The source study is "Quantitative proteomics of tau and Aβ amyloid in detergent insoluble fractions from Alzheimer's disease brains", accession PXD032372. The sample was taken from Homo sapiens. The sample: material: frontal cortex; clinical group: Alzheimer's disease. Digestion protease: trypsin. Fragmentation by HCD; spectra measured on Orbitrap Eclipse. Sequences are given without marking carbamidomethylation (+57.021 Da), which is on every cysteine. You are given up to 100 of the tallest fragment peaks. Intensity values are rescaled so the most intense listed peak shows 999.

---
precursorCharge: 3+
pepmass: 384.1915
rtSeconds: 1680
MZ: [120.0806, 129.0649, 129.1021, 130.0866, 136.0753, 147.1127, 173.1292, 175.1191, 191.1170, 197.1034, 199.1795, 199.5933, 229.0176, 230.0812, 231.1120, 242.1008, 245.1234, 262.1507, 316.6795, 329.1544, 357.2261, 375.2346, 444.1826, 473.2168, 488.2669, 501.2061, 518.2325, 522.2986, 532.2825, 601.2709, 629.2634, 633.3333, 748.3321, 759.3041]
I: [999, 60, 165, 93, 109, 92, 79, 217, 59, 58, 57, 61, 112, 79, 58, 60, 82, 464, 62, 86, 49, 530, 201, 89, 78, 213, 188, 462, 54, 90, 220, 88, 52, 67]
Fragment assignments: 175.1191 y1 +R, 262.1507 y2 +S, 375.2346 y3 +L, 522.2986 y4 +F, 329.1544 b3 +GRD, 444.1826 b4 +N[+0.9840], 501.2061 b5 +G, 629.2634 b6 +Q, 245.1234 y2-NH3, 357.2261 y3-H2O, 633.3333 y5-NH3, 316.6795 y5-H2O++, 197.1034 b2-NH3, 242.1008 b5-H2O++, 759.3041 b7-NH3, 601.2709 a6, 120.0806 Imm-F
Call: GRDN[+0.9840]GQFLSR
Posterior probability: 0.98
Not ruled out: none in contention
Theoretical neutral mass: 1149.5527 Da
Bond coverage: 7 of 9
Neutral mass: 1149.553 Da
Residues the ladder does not order: G1-D3